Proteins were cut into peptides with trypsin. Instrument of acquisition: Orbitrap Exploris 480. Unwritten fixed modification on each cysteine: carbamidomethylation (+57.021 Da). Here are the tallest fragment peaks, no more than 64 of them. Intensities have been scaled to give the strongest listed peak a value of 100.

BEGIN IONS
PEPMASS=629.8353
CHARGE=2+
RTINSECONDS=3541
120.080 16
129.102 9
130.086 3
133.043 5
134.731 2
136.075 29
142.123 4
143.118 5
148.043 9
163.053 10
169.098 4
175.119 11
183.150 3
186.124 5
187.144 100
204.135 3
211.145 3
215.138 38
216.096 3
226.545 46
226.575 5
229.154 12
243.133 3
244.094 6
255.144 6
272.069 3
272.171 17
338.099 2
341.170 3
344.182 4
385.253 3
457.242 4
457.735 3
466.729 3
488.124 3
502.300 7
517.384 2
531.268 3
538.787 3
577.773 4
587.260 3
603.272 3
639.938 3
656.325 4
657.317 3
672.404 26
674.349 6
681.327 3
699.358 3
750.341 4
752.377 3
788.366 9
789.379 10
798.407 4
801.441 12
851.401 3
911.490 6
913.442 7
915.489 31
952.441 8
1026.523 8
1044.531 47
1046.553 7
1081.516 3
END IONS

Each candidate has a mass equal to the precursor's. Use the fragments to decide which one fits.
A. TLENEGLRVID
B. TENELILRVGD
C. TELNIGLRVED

A fits best.

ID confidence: firm, 99%
Fragment matches: 502.300 y_4 | 672.404 y_6 | 801.441 y_7 | 915.489 y_8 | 1044.531 y_9 | 215.138 b_2 | 344.182 b_3 | 587.260 b_5 | 457.242 b_8^2+ | 1026.523 y_9-H2O | 187.144 a_2 | 216.096 internal-EN-CO | 243.133 internal-LE | 244.094 internal-EN